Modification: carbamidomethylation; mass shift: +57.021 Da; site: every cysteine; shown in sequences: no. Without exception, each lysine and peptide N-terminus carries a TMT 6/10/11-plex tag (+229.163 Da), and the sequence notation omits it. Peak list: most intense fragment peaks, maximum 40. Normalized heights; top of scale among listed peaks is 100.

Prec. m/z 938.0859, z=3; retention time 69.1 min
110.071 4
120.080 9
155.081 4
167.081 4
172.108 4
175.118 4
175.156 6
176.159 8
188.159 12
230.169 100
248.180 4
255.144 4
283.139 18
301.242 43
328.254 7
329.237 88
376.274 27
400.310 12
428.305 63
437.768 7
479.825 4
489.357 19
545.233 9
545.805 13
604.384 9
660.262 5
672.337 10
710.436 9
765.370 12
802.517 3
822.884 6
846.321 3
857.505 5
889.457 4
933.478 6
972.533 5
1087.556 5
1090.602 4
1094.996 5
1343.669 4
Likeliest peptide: VVPGQFDDADS(+79.97)S(+79.97)DSENRDLK
Probability: 98%
Mods: phosphorylation on S11 and phosphorylation on S12 | Calculated monoisotopic mass: 2811.2407 Da | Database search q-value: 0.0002 | From protein: Serine/threonine-protein kinase RIO1 (RIOK1, Q9BRS2) | Order not fixed by the main ion series: P3-Q5, A9-D13, S14-E15, N16-R17
Peak identities: immonium F = 120.080, PG internal = 155.081, tag ion = 230.169, PGQ internal = 283.139, a_1 = 301.242, b_1 = 329.237, y_1 = 376.274, a_2 = 400.310, b_2 = 428.305, y_5 2+ = 437.768, y_2 = 489.357, PGQFD internal = 545.233, y_7 2+ = 545.805, y_3 = 604.384, PGQFDD internal = 660.262, b_5 = 710.436, b_6 = 857.505, b_7 = 972.533, b_8 = 1087.556, y_7 = 1090.602

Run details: Derived from Homo sapiens. Recorded for this sample: strain: KKU-100; material: biliary tract cancer cells; extract: IMAC phosphopeptide enrichment. The enzyme used for digestion was trypsin. Recorded on Q Exactive.